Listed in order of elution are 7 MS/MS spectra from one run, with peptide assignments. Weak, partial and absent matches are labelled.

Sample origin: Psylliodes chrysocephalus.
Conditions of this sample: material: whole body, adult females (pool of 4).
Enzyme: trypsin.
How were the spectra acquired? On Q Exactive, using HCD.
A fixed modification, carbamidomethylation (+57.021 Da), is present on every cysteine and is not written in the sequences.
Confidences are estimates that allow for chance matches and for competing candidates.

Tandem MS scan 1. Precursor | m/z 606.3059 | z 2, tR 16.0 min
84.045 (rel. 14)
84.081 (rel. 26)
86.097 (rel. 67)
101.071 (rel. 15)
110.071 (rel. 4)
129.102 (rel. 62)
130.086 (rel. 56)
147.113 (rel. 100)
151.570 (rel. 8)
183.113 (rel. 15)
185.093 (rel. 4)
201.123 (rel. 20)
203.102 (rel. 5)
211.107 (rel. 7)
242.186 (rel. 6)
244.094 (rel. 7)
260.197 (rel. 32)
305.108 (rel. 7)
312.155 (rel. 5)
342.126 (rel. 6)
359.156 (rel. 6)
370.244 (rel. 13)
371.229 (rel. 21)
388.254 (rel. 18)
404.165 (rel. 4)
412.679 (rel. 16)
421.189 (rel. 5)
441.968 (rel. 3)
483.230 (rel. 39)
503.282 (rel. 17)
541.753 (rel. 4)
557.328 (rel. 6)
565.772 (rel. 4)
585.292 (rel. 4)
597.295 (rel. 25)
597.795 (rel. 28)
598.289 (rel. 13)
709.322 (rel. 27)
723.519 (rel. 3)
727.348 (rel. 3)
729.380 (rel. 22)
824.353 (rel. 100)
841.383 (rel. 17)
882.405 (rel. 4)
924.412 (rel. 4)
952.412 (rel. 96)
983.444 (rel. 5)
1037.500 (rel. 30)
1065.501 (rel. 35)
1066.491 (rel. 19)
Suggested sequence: [Gln->pyro-Glu]-QTNRPEDQIK
Estimated probability: 0.85
Next best: anything else (prob. 0.15)
Intensity explained: 84%
Bond coverage: 5 of 9
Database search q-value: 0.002
Protein: Cytoplasmic aconitate hydratase (PSYICH_LOCUS13773, A0A9P0DBD9)
Location: 327-336
Organism: Psylliodes chrysocephalus
Fragment assignments:
ion	m/z
b7	824.353
y1	147.113
b8	952.412
L/I immonium	86.097
y1-H2O	129.102
y1-NH3	130.086
b4	483.230
b9	1065.501
y2	260.197
a9	1037.500
precursor-NH3^2+	597.795
b6	709.322
K-NH3 immonium	84.081
precursor-H2O^2+	597.295
y6	729.380
y3-NH3	371.229
y3	388.254
y4	503.282
b7^2+	412.679
Q immonium	101.071
a1	84.045
y3-H2O	370.244
internal DQ	244.094
y2-H2O	242.186
a2	185.093
b7-NH3^2+	404.165
a8	924.412

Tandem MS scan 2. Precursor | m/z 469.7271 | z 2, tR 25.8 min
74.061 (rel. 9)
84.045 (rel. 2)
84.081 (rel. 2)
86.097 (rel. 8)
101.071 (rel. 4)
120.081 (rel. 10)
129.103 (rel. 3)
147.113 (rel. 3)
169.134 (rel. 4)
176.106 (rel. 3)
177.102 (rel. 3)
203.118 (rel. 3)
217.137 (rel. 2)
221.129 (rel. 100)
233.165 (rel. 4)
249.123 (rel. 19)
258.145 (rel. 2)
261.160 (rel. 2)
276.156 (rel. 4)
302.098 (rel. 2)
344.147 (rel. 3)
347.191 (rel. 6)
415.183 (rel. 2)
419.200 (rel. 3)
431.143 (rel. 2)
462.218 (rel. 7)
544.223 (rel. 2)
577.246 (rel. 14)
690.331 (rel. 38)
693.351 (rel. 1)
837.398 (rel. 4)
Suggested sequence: unknown

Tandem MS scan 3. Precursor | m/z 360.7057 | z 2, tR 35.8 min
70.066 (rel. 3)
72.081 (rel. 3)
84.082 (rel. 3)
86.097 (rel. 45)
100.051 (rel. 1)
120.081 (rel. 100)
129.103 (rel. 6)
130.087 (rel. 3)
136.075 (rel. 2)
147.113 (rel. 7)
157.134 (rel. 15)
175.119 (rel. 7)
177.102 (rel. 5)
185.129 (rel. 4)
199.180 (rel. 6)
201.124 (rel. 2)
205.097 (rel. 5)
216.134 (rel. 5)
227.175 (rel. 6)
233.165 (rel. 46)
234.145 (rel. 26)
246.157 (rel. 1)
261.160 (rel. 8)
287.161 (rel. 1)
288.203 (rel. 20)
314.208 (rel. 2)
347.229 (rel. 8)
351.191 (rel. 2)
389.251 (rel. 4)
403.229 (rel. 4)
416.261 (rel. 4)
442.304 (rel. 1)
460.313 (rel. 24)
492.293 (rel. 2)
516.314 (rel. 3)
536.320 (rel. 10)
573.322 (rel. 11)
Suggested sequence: LGFAANK
Estimated probability: 0.30
Next best: anything else (prob. 0.70)
Fragment assignments:
ion	m/z
F immonium	120.081
L/I immonium	86.097
y2	261.160
y1	147.113
y1-H2O	129.103
internal GF	205.097
internal GF-CO	177.102
y4	403.229
K-NH3 immonium	84.082
y1-NH3	130.087

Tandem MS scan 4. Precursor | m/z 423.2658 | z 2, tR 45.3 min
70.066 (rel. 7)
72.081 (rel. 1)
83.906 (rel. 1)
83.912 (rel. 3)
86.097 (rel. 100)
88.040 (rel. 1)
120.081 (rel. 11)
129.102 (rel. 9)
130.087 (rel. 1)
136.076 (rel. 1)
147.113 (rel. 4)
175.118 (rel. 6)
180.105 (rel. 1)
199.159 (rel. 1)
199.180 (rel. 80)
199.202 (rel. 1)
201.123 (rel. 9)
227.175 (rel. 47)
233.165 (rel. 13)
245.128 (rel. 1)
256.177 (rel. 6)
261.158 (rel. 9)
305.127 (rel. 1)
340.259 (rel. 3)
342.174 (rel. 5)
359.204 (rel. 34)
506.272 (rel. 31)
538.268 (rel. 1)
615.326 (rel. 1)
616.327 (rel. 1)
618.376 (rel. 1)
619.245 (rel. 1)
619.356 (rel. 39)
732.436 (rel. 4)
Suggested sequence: LLIFPSR
Estimated probability: 0.85
Next best: anything else (prob. 0.15)
Intensity explained: 89%
Bond coverage: 5 of 6
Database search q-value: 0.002
Protein: V-type proton ATPase subunit D (PSYICH_LOCUS3990, A0A9P0G544)
Location: 7-13
Organism: Psylliodes chrysocephalus
Fragment assignments:
ion	m/z
L/I immonium	86.097
a2	199.180
b2	227.175
y5	619.356
y3	359.204
y4	506.272
internal IF-CO	233.165
F immonium	120.081
internal IF	261.158
P immonium	70.066
y1	175.118
y3-NH3	342.174
y6	732.436
b3	340.259
internal FP	245.128

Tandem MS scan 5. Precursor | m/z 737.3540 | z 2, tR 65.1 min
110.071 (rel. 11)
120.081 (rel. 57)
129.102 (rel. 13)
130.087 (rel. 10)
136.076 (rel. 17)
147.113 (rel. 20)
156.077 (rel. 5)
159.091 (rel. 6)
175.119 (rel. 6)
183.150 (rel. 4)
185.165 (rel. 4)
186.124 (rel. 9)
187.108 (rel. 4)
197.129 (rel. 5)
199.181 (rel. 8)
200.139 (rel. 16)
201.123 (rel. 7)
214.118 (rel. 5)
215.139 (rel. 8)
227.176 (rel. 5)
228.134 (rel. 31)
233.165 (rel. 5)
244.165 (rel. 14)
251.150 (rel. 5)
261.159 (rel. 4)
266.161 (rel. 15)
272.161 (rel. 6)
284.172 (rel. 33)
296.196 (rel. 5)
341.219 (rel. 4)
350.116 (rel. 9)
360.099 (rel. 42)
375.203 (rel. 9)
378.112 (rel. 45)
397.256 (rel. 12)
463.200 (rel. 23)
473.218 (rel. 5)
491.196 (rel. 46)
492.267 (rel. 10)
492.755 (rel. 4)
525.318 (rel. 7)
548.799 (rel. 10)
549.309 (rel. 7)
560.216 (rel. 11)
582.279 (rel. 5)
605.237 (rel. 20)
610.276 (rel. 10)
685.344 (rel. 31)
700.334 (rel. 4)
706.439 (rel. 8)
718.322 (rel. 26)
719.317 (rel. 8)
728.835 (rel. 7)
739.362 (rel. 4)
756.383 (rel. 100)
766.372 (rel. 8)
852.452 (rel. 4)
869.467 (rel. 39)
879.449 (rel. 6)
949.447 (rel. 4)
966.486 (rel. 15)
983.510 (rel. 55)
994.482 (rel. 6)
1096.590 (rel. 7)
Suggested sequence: not identified

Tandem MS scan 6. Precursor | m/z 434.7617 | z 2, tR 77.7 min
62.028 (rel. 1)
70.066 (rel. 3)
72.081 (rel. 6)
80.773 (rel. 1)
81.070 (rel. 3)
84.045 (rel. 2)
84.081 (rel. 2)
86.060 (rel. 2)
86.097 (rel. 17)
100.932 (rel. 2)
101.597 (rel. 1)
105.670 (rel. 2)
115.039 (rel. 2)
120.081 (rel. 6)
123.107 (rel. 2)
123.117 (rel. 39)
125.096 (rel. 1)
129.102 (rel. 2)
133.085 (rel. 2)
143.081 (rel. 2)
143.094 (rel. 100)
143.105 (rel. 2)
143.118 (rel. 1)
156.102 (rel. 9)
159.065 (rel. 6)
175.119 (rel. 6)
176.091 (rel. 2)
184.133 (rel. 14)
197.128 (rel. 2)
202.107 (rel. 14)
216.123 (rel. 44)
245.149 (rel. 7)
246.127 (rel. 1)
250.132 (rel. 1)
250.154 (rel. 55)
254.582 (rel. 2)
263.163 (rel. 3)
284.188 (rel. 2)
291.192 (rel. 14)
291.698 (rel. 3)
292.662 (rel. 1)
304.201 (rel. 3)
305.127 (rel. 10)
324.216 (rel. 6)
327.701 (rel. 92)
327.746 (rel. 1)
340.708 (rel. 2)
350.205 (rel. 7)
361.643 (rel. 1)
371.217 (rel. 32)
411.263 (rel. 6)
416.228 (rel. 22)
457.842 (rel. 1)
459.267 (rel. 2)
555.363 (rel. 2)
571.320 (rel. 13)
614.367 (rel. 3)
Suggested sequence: no reliable match

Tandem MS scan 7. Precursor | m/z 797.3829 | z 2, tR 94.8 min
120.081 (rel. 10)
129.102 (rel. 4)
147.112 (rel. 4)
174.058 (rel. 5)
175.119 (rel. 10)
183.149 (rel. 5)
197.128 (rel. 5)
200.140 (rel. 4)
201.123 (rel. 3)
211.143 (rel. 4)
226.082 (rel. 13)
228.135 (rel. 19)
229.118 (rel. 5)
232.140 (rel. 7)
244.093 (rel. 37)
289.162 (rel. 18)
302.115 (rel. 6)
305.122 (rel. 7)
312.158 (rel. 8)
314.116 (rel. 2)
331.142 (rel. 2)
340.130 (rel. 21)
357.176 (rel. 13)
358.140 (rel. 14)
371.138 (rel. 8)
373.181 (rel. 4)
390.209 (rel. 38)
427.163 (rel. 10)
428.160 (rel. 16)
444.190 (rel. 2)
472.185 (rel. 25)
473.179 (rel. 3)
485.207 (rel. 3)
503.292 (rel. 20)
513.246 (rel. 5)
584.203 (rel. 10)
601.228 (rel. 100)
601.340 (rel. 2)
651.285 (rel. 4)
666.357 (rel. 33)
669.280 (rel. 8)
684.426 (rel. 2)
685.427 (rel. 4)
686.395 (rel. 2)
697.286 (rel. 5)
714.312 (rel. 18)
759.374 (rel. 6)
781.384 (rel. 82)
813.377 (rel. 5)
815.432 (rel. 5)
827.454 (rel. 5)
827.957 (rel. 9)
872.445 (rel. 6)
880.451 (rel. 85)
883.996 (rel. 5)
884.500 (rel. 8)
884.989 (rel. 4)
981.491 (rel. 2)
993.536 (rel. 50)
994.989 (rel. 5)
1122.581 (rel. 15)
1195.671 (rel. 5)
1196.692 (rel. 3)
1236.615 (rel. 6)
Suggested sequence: none found